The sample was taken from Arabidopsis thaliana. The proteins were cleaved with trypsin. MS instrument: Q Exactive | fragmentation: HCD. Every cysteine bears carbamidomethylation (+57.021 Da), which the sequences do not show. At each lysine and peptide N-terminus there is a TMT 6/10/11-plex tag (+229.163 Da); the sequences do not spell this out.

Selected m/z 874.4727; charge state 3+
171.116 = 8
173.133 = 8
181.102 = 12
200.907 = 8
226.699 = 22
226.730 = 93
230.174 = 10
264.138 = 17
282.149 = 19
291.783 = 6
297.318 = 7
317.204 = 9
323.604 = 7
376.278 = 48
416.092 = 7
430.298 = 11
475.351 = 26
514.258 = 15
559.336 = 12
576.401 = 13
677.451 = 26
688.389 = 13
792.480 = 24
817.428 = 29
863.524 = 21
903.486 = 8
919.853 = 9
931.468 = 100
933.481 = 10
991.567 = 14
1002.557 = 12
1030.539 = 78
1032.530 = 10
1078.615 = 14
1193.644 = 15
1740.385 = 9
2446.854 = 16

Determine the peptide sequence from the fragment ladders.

For the precursor at m/z 874.4727 in charge state 3+, the neutral mass is 2620.396 Da.

y series, reading in from the C-terminus, initial value water plus a proton (19.018):
y1 376.278: +357.260 = K(+229.16)
y2 475.351: +99.073 = V
y3 576.401: +101.050 = T
y4 677.451: +101.050 = T
y5 792.480: +115.029 = D
y6 863.524: +71.044 = A
y ion 991.567: +128.043 = possibly Q, or A + G (order not shown)
y ion 1078.615: +87.048 = S
y ion 1193.644: +115.029 = D
Remaining mass between the last y ion and MH+: 1427.76 = a gap of unknown composition

b ions, from the N-terminus, starting at a proton (1.007):
b1 317.204: +316.197 = S with the terminal +229.16
b2 430.298: +113.094 = L/I
b3 559.336: +129.038 = E
b4 688.389: +129.053 = E
b5 817.428: +129.039 = E
b6 931.468: +114.040 = N
b7 1030.539: +99.071 = V

The complement of y 1193.644 lies 398.23 from b 1030.539: a gap of unknown composition

Partial sequence: SLEEENV[398.23 Da]DS[128.043 Da]ADTTVK. L = Leu or Ile.

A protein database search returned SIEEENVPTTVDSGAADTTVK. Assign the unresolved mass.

398.23 Da is PTTV, whose residues add up to 398.217.
128.043 Da is GA, whose residues add up to 128.059.
Peptide mass: 2620.349 Da (calculated).

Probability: 99%
Assignments:
- 230.17: cleaved tag
- 317.20: b1
- 376.28: y1
- 430.30: b2
- 475.35: y2
- 514.26: internal-PTTVD
- 559.34: b3
- 576.40: y3
- 677.45: y4
- 688.39: b4
- 792.48: y5
- 817.43: b5
- 863.52: y6
- 903.49: a6
- 931.47: b6
- 991.57: y8
- 1002.56: a7
- 1030.54: b7
- 1078.62: y9
- 1193.64: y10